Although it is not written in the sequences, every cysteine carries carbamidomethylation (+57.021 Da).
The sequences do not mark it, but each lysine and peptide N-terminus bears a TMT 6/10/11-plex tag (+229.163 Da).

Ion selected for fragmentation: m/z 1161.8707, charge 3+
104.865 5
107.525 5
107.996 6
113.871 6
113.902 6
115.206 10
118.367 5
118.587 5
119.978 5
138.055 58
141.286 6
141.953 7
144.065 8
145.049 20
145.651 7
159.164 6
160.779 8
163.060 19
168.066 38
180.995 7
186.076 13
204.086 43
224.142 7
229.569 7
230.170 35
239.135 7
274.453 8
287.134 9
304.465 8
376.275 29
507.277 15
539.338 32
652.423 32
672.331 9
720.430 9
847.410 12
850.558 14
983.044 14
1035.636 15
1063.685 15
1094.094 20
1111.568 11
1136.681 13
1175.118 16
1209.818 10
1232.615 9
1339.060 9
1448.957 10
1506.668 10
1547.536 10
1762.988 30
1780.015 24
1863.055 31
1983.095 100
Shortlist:
  YN[Glycan:HexNAc2Hex8]HTGQVVIYK with an M+1 precursor: good
Chemical formula: C141[13C]8H238N20[15N]2O71; Share of listed intensity explained: 56%; Backbone bonds with an ion: 7 of 10; Source protein: Integrin alpha-1 (Itga1, Q3V3R4); Location: 458-468; Precursor neutral mass: 3482.590 Da (M+1 peak); Order not shown by the fragments: Y1-N2, G5-Q6
Peak labels: 1983.095 [Y1]; 138.055 [oxonium HexNAc fragment]; 204.086 [oxonium HexNAc]; 168.066 [oxonium HexNAc-2H2O]; 230.170 [whole tag]; 539.338 [y2]; 652.423 [y3]; 376.275 [y1]; 1780.015 [Y0]; 507.277 [b2]; 1035.636 [y7]; 850.558 [y5]; 1136.681 [y8]; 186.076 [oxonium HexNAc-H2O]; 1111.568 [b8-NH3]; 287.134 [int TGQ]; 144.065 [oxonium HexNAc fragment]

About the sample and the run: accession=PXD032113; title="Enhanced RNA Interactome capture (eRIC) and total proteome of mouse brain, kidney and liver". The sample comes from Mus musculus. Conditions of this sample: strain: C57BL/6J; genotype: wild type. Enzyme used for proteolysis: trypsin. Acquired on Orbitrap Fusion Lumos.